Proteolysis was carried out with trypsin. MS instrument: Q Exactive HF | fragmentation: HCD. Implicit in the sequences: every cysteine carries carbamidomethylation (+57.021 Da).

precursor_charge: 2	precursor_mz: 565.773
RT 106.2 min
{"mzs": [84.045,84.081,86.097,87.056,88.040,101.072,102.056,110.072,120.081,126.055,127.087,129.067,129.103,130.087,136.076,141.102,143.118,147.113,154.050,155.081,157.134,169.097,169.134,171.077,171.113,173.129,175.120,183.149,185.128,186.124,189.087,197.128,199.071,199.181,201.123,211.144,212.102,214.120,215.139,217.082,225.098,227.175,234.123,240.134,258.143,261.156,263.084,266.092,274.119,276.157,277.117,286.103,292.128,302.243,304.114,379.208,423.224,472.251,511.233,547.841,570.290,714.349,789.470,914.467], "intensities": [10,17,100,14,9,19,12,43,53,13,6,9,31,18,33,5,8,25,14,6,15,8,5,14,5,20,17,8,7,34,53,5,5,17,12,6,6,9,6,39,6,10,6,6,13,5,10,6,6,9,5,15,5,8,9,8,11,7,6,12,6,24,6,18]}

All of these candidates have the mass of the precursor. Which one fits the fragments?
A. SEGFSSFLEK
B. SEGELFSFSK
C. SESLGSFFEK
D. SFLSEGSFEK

Choice C (SESLGSFFEK). For the b and y ions, the match counts are 4 for A, 3 for B, 8 for C and 3 for D.

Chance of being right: 99%
Explained peaks: 84.045 = imm(E-H2O), 84.081 = imm(K-NH3), 86.097 = imm(L/I), 102.056 = imm(E), 120.081 = imm(F), 129.103 = y1-H2O, 130.087 = y1-NH3, 143.118 = int LG-CO, 147.113 = y1, 171.113 = int LG, 173.129 = int SL-CO, 189.087 = a2, 199.071 = b2-H2O, 201.123 = int SL, 217.082 = b2, 258.143 = y2-H2O, 274.119 = int GSF-H2O, 276.157 = y2, 277.117 = int FE, 286.103 = b3-H2O, 292.128 = int GSF, 304.114 = b3, 423.224 = y3, 570.290 = y4, 714.349 = y6, 914.467 = y8